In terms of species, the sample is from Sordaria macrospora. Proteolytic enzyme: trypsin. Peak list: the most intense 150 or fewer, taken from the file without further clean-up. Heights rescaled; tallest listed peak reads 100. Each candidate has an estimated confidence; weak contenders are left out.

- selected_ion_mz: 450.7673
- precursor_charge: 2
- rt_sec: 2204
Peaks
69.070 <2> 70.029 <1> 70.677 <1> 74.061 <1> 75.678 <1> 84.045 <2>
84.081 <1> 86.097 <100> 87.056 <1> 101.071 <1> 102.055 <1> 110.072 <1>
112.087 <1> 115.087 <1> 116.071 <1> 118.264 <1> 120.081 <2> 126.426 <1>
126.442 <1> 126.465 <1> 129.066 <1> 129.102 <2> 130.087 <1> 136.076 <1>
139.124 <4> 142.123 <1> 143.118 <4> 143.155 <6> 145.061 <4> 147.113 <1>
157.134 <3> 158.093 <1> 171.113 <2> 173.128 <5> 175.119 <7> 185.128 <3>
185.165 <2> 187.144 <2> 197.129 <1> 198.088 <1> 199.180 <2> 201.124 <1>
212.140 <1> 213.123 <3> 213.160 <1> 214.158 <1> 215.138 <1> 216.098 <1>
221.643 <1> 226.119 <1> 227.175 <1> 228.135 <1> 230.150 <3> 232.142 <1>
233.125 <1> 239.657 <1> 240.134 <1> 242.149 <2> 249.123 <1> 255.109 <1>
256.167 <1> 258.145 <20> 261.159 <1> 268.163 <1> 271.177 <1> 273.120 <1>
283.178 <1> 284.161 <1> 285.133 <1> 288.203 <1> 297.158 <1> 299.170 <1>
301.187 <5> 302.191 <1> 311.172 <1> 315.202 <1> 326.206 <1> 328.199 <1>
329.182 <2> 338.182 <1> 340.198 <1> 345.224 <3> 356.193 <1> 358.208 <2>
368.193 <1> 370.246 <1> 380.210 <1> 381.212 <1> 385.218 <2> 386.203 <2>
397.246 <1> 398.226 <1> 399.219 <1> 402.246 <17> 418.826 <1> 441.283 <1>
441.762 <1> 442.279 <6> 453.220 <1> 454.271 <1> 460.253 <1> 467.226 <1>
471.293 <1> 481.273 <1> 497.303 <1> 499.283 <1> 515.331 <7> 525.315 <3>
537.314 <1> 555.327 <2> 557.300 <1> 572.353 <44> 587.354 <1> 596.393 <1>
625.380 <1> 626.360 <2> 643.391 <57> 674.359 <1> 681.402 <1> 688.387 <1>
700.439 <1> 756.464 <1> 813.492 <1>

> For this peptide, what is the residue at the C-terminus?
R = arginine.

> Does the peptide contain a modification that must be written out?
No, nothing to report.

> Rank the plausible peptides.
SGIAGLGGIR
Confidence in the match: confident

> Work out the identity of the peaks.
86.097 (imm. L/I), 101.071 (int. AG-CO), 112.087 (imm. R-NH3), 129.066 (int. AG), 143.118 (int. GI-CO), 145.061 (b2), 157.134 (int. IA-CO), 158.093 (y1-NH3), 171.113 (int. GI), 175.119 (y1), 185.128 (int. IA), 228.135 (int. GLG), 230.150 (a3), 240.134 (b3-H2O), 242.149 (int. GIA), 258.145 (b3), 271.177 (y2-NH3), 288.203 (y2), 299.170 (int. GIAG), 301.187 (a4), 302.191 (a4 M+1), 311.172 (b4-H2O), 328.199 (y3-NH3), 329.182 (b4), 345.224 (y3), 358.208 (a5), 368.193 (b5-H2O), 385.218 (y4-NH3), 386.203 (b5), 402.246 (y4), 441.762 (precursor-H2O²⁺), 471.293 (a6), 481.273 (b6-H2O), 499.283 (b6), 515.331 (y5), 555.327 (y6-NH3), 572.353 (y6), 626.360 (y7-NH3), 643.391 (y7), 756.464 (y8), 813.492 (y9)

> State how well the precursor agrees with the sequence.
Calc. m/z 450.7667, error +1.3 ppm.

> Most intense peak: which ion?
The m/z 86.097 peak is imm. L/I, meaning the immonium ion of leucine or isoleucine.

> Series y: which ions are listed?
y1, y2, y3, y4, y5, y6, y7, y8 and y9.